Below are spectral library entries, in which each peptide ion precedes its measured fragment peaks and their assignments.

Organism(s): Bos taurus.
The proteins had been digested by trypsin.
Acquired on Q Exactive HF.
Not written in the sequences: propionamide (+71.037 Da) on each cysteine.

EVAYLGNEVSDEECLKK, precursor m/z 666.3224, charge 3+
{1159.548, 39}
{1121.552, 38} y9+
{1022.481, 90} y8+
{935.451, 19} y7+
{904.498, 35}
{849.905, 15}
{849.389, 20}
{820.425, 18} y6+
{800.442, 19}
{768.378, 35}
{767.866, 19} y13++
{725.392, 22}
{711.336, 80} y12++
{683.325, 15} y11++ 13C
{682.820, 14} y11++
{657.305, 19}
{626.328, 16}
{572.339, 37}
{534.767, 15}
{532.327, 16}
{452.754, 14}
{445.208, 21} b4-H2O+
{417.212, 15}
{406.248, 17}
{357.250, 18}
{349.205, 26}
{303.568, 15}
{301.114, 33} int(GNE)
{282.145, 21} b3-H2O+
{276.170, 15}
{275.208, 27} y2+
{244.091, 17} int(NE)
{235.108, 19} int(AY)
{229.117, 34} b2+
{207.113, 32} int(AY-CO)
{201.123, 100} a2+
{183.113, 41}
{175.118, 27}
{171.112, 15} int(VA)
{147.113, 32} y1+
Estimated confidence: high

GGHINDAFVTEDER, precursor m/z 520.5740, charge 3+
{895.410, 13} y7+
{812.366, 47} b8+
{795.346, 7} b8-NH3+
{784.375, 7} a8+
{748.346, 32} y6+
{730.338, 7} y6-H2O+
{686.343, 6}
{665.299, 44} b7+
{651.291, 6}
{649.277, 100} y5+
{648.276, 8} b7-NH3+
{637.314, 9}
{594.261, 13} b6+
{548.231, 20} y4+
{503.256, 7}
{502.269, 22}
{419.187, 20} y3+
{407.194, 21}
{406.191, 7}
{365.189, 9} b4+
{325.143, 6} y5++
{319.155, 8}
{310.644, 11}
{304.161, 72} y2+
{292.169, 13}
{291.165, 10}
{283.140, 7}
{252.108, 11} b3+
{219.149, 11}
{203.103, 7}
{201.123, 8} int(VT)
{190.082, 8}
{175.119, 25} y1+
{173.128, 7} int(VT-CO)
{147.112, 7}
{136.075, 21}
{133.060, 10}
{129.102, 12}
{120.081, 92} Imm-F
{110.072, 12} Imm-H
Estimated confidence: high

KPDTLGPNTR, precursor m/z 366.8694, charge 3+
{627.967, 8}
{618.335, 8}
{587.286, 25}
{544.284, 11} y5+
{519.269, 14}
{518.291, 20}
{500.253, 17}
{487.262, 14} y4+
{455.260, 9}
{442.227, 13} b4+
{424.217, 9} b4-H2O+
{390.208, 19} y3+
{332.159, 19}
{315.202, 11}
{294.150, 12}
{276.167, 14} y2+
{251.102, 33}
{244.134, 18} y4++
{233.092, 30}
{223.107, 13}
{212.976, 18}
{212.953, 12}
{207.114, 9}
{189.087, 8}
{187.144, 39}
{187.108, 10}
{185.164, 28}
{185.091, 28}
{175.119, 19} y1+
{147.112, 19}
{136.075, 14}
{130.086, 10}
{129.102, 27}
{120.081, 36}
{117.102, 23}
{110.071, 11}
{102.055, 11}
{86.097, 100} Imm-L/I
{84.081, 20} Imm-K-NH3
{84.045, 17}
Estimated confidence: high

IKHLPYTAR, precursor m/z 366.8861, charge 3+
{720.401, 4} y6+
{607.320, 24} y5+
{584.303, 4}
{557.355, 4}
{513.264, 7}
{510.268, 16} y4+
{476.296, 4} int(KHLP)
{407.239, 4}
{379.246, 9} b3+
{361.235, 5} b3-H2O+
{357.690, 5}
{350.136, 15}
{347.204, 24} y3+
{323.664, 5}
{322.140, 8}
{304.163, 21} y5++
{295.177, 11}
{293.124, 5}
{282.107, 8}
{251.150, 8} int(HL)
{246.156, 5} y2+
{241.082, 10}
{233.129, 5}
{231.124, 13}
{223.155, 4} int(HL-CO)
{212.972, 6}
{195.113, 8}
{175.119, 17} y1+
{157.133, 8}
{147.113, 15}
{143.118, 4}
{136.076, 12} Imm-Y
{130.086, 11}
{129.102, 45}
{120.081, 8}
{115.087, 6}
{110.072, 11} Imm-H
{86.097, 100} Imm-L/I
{86.061, 18}
{84.081, 33} Imm-K-NH3
Estimated confidence: high